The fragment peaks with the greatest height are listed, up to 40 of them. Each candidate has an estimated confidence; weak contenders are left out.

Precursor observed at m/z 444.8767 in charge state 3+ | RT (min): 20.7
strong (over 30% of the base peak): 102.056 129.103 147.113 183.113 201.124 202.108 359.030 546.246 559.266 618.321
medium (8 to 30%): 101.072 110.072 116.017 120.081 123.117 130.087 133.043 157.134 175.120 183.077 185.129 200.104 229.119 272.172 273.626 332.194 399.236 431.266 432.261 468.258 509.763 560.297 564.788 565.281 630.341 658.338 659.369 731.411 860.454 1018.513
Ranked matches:
1. RLEC(cam)VEPNC(cam)R, probability 99%
Molecular formula: C52H89N19O18S2; Precursor mass error: +0.6 ppm; Backbone bonds with an ion: 5 of 9; Specificity: one end was not made by the enzyme
Labelled peaks: 102.056: immonium E | 133.043: immonium C(cam) | 175.120: y1 | 273.626: y4++ | 399.236: b3 | 546.246: y4 | 559.266: b4 | 630.341: a5 | 658.338: b5

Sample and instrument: The biological source of the sample is Homo sapiens. Experimental condition: treatment: vehicle (DMSO); time: 7 h; method: label-free. Proteolysis was carried out with trypsin. Ion dissociation was performed by HCD.